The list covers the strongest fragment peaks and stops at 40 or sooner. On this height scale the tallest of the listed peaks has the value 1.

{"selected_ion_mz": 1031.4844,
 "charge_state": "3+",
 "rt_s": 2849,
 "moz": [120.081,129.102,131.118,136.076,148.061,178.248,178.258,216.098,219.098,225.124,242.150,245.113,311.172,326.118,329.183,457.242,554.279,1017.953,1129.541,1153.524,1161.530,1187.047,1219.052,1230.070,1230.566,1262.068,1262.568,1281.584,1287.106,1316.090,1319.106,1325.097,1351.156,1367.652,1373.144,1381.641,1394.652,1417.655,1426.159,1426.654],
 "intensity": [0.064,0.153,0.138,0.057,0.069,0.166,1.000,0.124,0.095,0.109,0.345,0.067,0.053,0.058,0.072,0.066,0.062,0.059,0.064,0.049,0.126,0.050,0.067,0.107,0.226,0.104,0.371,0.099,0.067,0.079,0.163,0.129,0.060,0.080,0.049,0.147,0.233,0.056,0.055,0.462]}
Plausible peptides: {"LQSQISDTSVVLSM[+15.9949]DNSRSLDMDSIIAE + a sodium ion in place of a proton (+21.982 Da) (site open)": "speculative, 20%", "LQSQISDTSVVLSMDNSRSLDM[+15.9949]DSIIAE with a sodium ion in place of a proton (+21.982 Da); the site is not settled": "speculative, 15%"}
Too few site-determining ions to place the modification firmly.
Precursor neutral mass: 3091.431 Da
Peak annotations, taking the likeliest candidate: 148.061 is y1; 219.098 is y2; 225.124 is b2-NH3; 242.150 is b2; 311.172 is b3-H2O; 329.183 is b3; 457.242 is b4; 1230.070 is y23-CH4SO++; 1230.566 is y23-CH4SO++ isotope; 1262.068 is y23++; 1316.090 is b24-NH3++; 1426.159 is y26++

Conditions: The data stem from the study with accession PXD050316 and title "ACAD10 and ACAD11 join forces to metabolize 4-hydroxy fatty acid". Sample: Homo sapiens. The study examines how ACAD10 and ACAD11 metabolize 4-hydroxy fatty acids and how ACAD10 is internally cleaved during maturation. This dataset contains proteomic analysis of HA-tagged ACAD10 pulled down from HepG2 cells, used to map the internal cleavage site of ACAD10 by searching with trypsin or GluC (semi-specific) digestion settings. Sample details: material: cell lysate affinity pull-down; extract: anti-HA pull-down. Digestion enzyme: Glu-C. The spectra come from Orbitrap Fusion Lumos, and fragmentation was by HCD.